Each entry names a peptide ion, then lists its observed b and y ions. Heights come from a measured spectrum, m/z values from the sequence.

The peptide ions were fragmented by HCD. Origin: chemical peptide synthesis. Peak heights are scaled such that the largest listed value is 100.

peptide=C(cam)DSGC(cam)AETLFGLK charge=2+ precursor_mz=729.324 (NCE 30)
147.113 49 y1
260.197 24 y2
276.065 100 b2
317.218 61 y3
363.097 54 b3
420.118 20 b4
464.287 61 y4
519.768 7 y9 2+
577.371 20 y5
678.419 39 y6
807.461 47 y7
878.498 94 y8
1038.529 31 y9
1095.550 66 y10
1182.582 81 y11
1297.609 16 y12

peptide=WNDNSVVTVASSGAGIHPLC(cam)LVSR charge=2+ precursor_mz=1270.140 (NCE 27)
175.119 11 y1
262.151 17 y2
634.334 9 y5
716.300 9 b6
815.368 17 b7
844.471 100 y7
912.493 15 y18 2+
962.028 11 y19 2+
981.530 70 y8
1015.484 11 b9
1062.565 43 y21 2+
1086.521 7 b10
1120.079 24 y22 2+
1151.635 31 y10
1177.100 9 y23 2+
1222.672 9 y11
1279.694 28 y12
1366.726 17 y13
1453.758 46 y14
1524.795 74 y15
1558.750 11 b16
1623.864 24 y16
1695.808 48 b17
1724.911 50 y17
1823.980 28 y18

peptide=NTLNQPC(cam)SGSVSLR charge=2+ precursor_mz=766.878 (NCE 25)
175.119 3 y1
216.098 13 b2
329.182 8 b3
375.235 6 y3
443.225 8 b4
474.303 1 y4
481.740 4 y9 2+
545.769 1 y10 2+
571.283 20 b5
618.357 8 y6
659.333 7 y12 2+
705.389 7 y7
709.856 1 y13 2+
865.420 3 y8
962.472 100 y9
1090.531 16 y10
1204.574 26 y11
1317.658 4 y12

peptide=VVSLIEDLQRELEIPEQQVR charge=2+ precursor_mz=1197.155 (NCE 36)
175.119 52 y1
199.144 15 b2
274.187 4 y2
286.176 22 b3
399.260 9 b4
402.246 6 y3
530.305 37 y4
698.881 5 y11 2+
756.414 67 b7
819.452 100 y13 2+
869.498 42 b8
876.966 29 y14 2+
997.556 5 b9
998.527 16 y8
1111.611 17 y9
1153.658 8 b10
1240.653 17 y10
1282.700 8 b11
1395.784 5 b12
1524.813 37 y12
1637.897 17 y13
1864.006 7 b16

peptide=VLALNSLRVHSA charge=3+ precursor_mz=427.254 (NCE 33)
177.087 25 y2
213.160 34 b2
284.197 5 b3
314.146 16 y3
413.214 3 y4
442.241 26 y8 2+
498.783 38 y9 2+
534.301 48 y10 2+
569.315 14 y5
590.844 9 y11 2+
682.399 21 y6
769.432 46 y7
867.541 4 b8
883.474 100 y8
996.559 18 y9
1067.596 5 y10

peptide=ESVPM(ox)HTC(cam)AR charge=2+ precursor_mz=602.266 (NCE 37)
175.119 21 y1
217.082 47 b2
322.650 34 y5 2+
396.168 16 y6 2+
406.187 19 y3
413.203 23 b4
444.694 100 y7 2+
494.229 3 y8 2+
507.234 40 y4
644.293 81 y5
791.329 13 y6
888.381 52 y7

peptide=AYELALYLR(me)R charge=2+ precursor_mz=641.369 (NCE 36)
175.119 58 y1
235.108 100 b2
345.236 2 y2
364.150 63 b3
367.737 6 y5 2+
403.256 10 y6 2+
458.320 5 y3
459.798 47 y7 2+
477.234 17 b4
524.319 23 y8 2+
548.271 14 b5
605.851 17 y9 2+
621.383 10 y4
661.356 8 b6
734.467 14 y5
805.504 17 y6
824.419 2 b7
918.588 10 y7
1047.631 10 y8
1107.620 10 b9

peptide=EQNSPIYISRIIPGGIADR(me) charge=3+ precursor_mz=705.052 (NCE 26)
189.135 4 y1
258.108 8 b2
350.193 30 y7 2+
372.151 2 b3
406.735 2 y8 2+
459.183 4 b4
541.327 2 y10 2+
545.304 1 y5
584.844 10 y11 2+
594.804 5 b10 2+
602.326 4 y6
641.385 10 y12 2+
651.346 10 b11 2+
699.378 100 y7
707.888 4 b12 2+
722.917 21 y13 2+
779.459 5 y14 2+
812.462 4 y8
827.986 93 y15 2+
871.502 23 y16 2+
928.523 57 y17 2+
1301.685 2 b11
1414.769 2 b12